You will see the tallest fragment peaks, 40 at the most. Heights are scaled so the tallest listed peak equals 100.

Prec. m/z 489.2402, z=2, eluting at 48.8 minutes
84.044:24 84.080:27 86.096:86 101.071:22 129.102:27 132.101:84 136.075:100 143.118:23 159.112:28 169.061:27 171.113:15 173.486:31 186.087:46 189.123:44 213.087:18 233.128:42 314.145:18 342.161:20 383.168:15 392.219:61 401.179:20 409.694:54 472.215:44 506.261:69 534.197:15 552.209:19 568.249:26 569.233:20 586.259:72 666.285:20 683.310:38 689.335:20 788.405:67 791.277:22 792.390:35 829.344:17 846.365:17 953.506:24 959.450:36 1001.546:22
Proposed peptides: {"GQQGTNPYL": 0.99}
Elemental formula: C42H64N12O15; Monoisotopic mass: 976.4614 Da; Precursor error: +4.5 ppm; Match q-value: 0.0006; Species: Homo sapiens; Measured neutral mass: 976.466 Da
Fragment annotation:
84.044 24 imm(Q-NH3)
84.080 27 unknown
86.096 86 imm(L/I)
101.071 22 imm(Q)
129.102 27 unknown
132.101 84 y1
136.075 100 imm(Y)
143.118 23 unknown
159.112 28 unknown
169.061 27 b2-NH3
171.113 15 unknown
173.486 31 unknown
186.087 46 b2
189.123 44 unknown
213.087 18 unknown
233.128 42 unknown
314.145 18 b3
342.161 20 unknown
383.168 15 unknown
392.219 61 y3
401.179 20 int. QGTN
409.694 54 unknown
472.215 44 b5
506.261 69 y4
534.197 15 unknown
552.209 19 unknown
568.249 26 b6-H2O
569.233 20 b6-NH3
586.259 72 b6
666.285 20 b7-NH3
683.310 38 b7
689.335 20 unknown
788.405 67 unknown
791.277 22 unknown
792.390 35 y7
829.344 17 b8-NH3
846.365 17 b8
953.506 24 unknown
959.450 36 unknown
1001.546 22 unknown

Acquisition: Sampled organism(s): Homo sapiens. Digestion: none; peptides measured without protease treatment. Tandem mass spectra were obtained on Orbitrap Fusion.